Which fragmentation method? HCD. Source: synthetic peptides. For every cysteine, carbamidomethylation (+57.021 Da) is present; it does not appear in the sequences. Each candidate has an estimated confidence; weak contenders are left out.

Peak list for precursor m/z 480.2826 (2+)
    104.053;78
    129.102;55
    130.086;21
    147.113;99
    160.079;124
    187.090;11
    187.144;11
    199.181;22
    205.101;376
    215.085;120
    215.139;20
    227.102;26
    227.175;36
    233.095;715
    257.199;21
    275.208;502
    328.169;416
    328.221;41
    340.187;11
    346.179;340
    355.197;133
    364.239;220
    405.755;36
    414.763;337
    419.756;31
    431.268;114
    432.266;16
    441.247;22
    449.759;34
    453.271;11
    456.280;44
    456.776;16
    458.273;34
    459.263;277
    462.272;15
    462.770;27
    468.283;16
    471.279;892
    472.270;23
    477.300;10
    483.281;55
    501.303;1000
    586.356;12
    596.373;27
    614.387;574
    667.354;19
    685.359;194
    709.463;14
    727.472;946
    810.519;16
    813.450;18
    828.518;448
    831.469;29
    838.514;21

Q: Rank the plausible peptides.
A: {"MTILPEKK": 0.99}

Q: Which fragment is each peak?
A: imm M at 104.053, y1-H2O at 129.102, y1-NH3 at 130.086, y1 at 147.113, internal TI-CO at 187.144, internal IL-CO at 199.181, a2 at 205.101, b2-H2O at 215.085, internal TI at 215.139, internal PE at 227.102, internal IL at 227.175, b2 at 233.095, y2-H2O at 257.199, y2 at 275.208, b3-H2O at 328.169, internal TIL at 328.221, internal LPE at 340.187, b3 at 346.179, internal PEK at 355.197, y6++ at 364.239, y7-H2O++ at 405.755, y7++ at 414.763, a4 at 431.268, internal ILPE at 453.271, b4 at 459.263, internal LPEK at 468.283, prec-H2O++ at 471.279, y4 at 501.303, y5-H2O at 596.373, y5 at 614.387, b6-H2O at 667.354, b6 at 685.359, y6-H2O at 709.463, y6 at 727.472, b7 at 813.450, y7 at 828.518

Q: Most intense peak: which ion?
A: Ion: y4. m/z: 501.303. Corresponds to the last 4 residues (PEKK), charge 1+.